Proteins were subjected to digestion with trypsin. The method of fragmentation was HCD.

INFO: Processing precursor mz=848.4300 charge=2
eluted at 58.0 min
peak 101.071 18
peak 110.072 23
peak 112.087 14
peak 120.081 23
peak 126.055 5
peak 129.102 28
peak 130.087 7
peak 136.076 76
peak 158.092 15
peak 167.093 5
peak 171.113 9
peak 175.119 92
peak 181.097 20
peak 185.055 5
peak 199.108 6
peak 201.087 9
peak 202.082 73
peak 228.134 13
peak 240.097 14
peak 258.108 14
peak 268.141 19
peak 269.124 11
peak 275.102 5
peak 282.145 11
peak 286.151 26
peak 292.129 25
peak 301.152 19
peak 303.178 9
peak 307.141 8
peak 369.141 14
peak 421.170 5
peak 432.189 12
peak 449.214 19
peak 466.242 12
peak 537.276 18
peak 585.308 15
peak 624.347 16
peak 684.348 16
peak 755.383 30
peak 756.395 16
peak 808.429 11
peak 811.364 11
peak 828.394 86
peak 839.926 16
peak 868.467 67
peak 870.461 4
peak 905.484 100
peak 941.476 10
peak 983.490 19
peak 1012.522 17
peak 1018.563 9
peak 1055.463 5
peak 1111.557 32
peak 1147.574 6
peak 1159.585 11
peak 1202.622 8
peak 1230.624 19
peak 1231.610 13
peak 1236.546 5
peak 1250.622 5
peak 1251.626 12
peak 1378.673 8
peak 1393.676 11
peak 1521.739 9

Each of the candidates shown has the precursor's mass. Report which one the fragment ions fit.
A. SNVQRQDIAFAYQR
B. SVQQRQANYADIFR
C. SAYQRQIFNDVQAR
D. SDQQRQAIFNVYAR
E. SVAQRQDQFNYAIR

(A)

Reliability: 99%
Assignments:
m/z 101.071: immonium Q
m/z 112.087: immonium R-NH3
m/z 120.081: immonium F
m/z 136.076: immonium Y
m/z 158.092: y1-NH3
m/z 175.119: y1
m/z 185.055: b2-NH3
m/z 202.082: b2
m/z 228.134: internal VQ
m/z 286.151: y2-NH3
m/z 292.129: internal YQ
m/z 301.152: b3
m/z 303.178: y2
m/z 449.214: y3-NH3
m/z 466.242: y3
m/z 537.276: y4
m/z 585.308: b5
m/z 684.348: y5
m/z 755.383: y6
m/z 811.364: b7-NH3
m/z 828.394: b7
m/z 839.926: parent-NH3^2
m/z 868.467: y7
m/z 941.476: b8
m/z 983.490: y8
m/z 1012.522: b9
m/z 1111.557: y9
m/z 1159.585: b10
m/z 1202.622: a11
m/z 1230.624: b11
m/z 1250.622: y10-NH3
m/z 1378.673: y11-NH3
m/z 1393.676: b12
m/z 1521.739: b13